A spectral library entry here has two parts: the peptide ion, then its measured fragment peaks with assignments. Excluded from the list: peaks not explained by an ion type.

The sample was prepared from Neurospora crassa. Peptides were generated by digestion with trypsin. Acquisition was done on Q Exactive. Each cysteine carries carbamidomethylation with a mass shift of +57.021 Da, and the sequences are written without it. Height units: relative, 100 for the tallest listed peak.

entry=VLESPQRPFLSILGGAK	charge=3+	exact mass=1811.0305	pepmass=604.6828
| m/z | Abundance | label |
| --- | --- | --- |
| 102.06 | 8 | E immonium |
| 112.09 | 17 | R-NH3 immonium |
| 120.08 | 65 | F immonium |
| 129.10 | 86 | y1-H2O |
| 130.09 | 29 | y1-NH3 |
| 147.11 | 49 | y1 |
| 185.16 | 100 | a2 |
| 201.12 | 15 | y2-NH3 |
| 213.16 | 30 | b2 |
| 218.15 | 13 | y2 |
| 226.12 | 14 | PQ internal |
| 275.17 | 11 | y3 |
| 332.19 | 35 | y4 |
| 341.22 | 23 | ILGG internal |
| 445.28 | 16 | y5 |
| 692.42 | 18 | y13++ |
| 735.93 | 22 | y14++ |
| 800.45 | 25 | y15++ |
| 800.95 | 27 | y15++ isotope |
//
Estimated probability: 0.99